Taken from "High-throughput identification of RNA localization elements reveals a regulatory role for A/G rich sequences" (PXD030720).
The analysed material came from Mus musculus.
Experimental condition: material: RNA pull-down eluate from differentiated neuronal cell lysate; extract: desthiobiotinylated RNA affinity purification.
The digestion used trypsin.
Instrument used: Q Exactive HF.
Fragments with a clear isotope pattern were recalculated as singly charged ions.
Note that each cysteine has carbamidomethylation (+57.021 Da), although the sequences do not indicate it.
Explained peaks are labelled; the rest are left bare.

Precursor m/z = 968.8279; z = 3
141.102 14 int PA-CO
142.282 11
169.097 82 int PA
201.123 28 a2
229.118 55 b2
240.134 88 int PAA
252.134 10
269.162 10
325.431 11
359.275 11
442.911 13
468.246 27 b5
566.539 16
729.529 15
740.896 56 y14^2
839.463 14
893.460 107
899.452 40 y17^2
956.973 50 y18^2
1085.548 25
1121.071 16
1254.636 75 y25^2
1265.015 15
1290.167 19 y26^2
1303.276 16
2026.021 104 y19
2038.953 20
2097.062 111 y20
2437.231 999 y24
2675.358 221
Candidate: VEPAAPTAAALDTTDTPGTPAATEQVRPR
Match confidence: 90%
Mods: none | Error: -0.2 ppm | Explained intensity: 77% | Bond coverage: 9 of 28 | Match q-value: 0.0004 | Protein: Spectrin beta chain (Sptbn4, Q8VIE5) | Position in protein: 2198-2226 | Taxon: Mus musculus | Precursor neutral mass: 2903.462 Da